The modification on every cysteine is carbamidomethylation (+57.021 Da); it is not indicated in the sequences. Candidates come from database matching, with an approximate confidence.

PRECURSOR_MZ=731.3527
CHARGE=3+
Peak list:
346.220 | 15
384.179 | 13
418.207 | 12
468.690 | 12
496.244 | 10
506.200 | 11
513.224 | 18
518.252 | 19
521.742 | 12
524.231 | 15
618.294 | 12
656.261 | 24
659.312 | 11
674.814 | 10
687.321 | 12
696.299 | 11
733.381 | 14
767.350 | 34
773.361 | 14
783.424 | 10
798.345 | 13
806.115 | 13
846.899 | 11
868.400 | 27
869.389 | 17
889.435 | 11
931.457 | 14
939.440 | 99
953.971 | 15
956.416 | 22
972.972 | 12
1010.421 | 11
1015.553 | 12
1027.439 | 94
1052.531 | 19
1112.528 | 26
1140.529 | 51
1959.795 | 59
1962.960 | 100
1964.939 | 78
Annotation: 767.350 is y(6), 384.179 is y(6)^2+, 868.400 is y(7) +T, 939.440 is y(8) +A, 1052.531 is y(9) +L, 687.321 is y(12)^2+ +D(+21.98)AI, 773.361 is y(14)^2+ +AT, 846.899 is y(15)^2+ +F, 1962.960 is y(18) +GNV, 956.416 is b(9), 1027.439 is b(10) +A, 1140.529 is b(11) +I, 506.200 is y(4)-NH3, 518.252 is y(9)-NH3^2+, 972.972 is y(18)-H2O^2+, 1010.421 is b(10)-NH3, 1112.528 is a(11), 418.207 is int(GNVF)
Matches:
1) TQGNVFATDAILATLMSCTR and a sodium ion in place of a proton (+21.982 Da), position not fixed by the fragments, high, 90%
Organism: Mus musculus; Neutral mass: 2191.036 Da

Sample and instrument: The sample was obtained from Mus musculus. Sample conditions: material: sperm from caudal epididymis; time: 8 weeks old; multiplexed genotypes: Tmem232 knockout and wild type. The proteins were cleaved with trypsin. The instrument in this experiment was timsTOF Pro. Note that fragments of known charge are reported as if singly charged.